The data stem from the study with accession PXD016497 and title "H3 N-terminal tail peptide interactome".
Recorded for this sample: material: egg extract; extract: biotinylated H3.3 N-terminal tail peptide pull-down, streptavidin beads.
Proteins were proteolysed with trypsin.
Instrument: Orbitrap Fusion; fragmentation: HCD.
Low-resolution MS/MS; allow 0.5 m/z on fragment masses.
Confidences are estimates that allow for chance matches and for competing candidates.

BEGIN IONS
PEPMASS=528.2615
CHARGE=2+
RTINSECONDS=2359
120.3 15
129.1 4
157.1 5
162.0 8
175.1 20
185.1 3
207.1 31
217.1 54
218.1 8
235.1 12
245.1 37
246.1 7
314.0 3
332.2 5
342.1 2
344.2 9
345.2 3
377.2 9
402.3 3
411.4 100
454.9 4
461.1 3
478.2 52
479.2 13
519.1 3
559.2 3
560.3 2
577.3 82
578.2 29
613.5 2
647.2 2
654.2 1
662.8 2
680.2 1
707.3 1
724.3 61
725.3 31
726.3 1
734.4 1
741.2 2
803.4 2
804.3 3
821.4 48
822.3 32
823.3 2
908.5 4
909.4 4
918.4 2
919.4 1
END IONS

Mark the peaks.
175.1 (y1), 377.2 (y3), 478.2 (y4), 577.3 (y5), 724.3 (y6), 821.4 (y7), 411.4 (y7^2), 908.5 (y8), 454.9 (y8^2), 235.1 (b2), 332.2 (b3), 479.2 (b4), 157.1 (y1-18), 559.2 (y5-18), 707.3 (y6-17), 804.3 (y7-17), 402.3 (y7-18^2), 217.1 (b2-18), 314.0 (b3-18), 207.1 (a2), 725.3 (y6+i), 822.3 (y7+i)

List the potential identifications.
1) FSPFVTSDR (almost certain, 99%)